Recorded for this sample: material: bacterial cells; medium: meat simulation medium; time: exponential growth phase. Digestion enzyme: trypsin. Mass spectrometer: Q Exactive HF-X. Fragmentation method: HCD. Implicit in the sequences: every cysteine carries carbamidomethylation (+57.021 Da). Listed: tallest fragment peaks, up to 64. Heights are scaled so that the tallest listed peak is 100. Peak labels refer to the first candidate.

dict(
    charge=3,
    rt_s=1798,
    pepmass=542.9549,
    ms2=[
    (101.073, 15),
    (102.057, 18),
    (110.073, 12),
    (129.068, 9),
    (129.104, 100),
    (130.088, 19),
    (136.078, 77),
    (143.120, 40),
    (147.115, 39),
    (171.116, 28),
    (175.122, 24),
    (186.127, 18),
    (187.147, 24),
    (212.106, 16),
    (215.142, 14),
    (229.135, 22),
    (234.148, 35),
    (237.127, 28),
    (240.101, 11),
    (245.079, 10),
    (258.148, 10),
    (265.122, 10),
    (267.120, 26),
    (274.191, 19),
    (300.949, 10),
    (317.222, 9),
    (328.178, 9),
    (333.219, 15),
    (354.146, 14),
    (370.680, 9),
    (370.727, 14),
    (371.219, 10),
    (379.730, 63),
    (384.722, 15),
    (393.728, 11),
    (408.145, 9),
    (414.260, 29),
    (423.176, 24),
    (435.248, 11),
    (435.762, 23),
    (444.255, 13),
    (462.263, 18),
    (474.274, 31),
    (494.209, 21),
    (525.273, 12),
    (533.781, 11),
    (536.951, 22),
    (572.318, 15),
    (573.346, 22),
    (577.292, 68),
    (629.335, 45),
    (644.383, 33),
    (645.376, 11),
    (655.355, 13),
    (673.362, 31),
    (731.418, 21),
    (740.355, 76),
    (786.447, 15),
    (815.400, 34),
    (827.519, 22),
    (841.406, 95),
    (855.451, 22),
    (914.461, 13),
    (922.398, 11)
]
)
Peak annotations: y1 147.115, y2 234.148, y3 333.219, y4 462.263, y5 577.292, y6 740.355, y6²⁺ 370.680, y7 841.406, b2 186.127, b5 572.318, b6 673.362, b7 786.447, b7²⁺ 393.728, b8²⁺ 444.255, y1-H2O 129.104, y1-NH3 130.088, b6-H2O 655.355, b6-H2O²⁺ 328.178, b7-H2O²⁺ 384.722, b8-H2O²⁺ 435.248, prec-H2O³⁺ 536.951, internal YDE 408.145, imm. E 102.057, imm. Y 136.078
Matches:
1. GKKEETLTYDEVSK (99%)
Modifications: none; Molecular formula: C70H115N17O27; Calculated monoisotopic mass: 1625.8148 Da; Matched intensity: 48%; Cleavages seen: 10 of 13; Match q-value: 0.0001; Protein match: RNA polymerase sigma factor SigA (sigA, A0A1D2LHL7); Organism: Brochothrix thermosphacta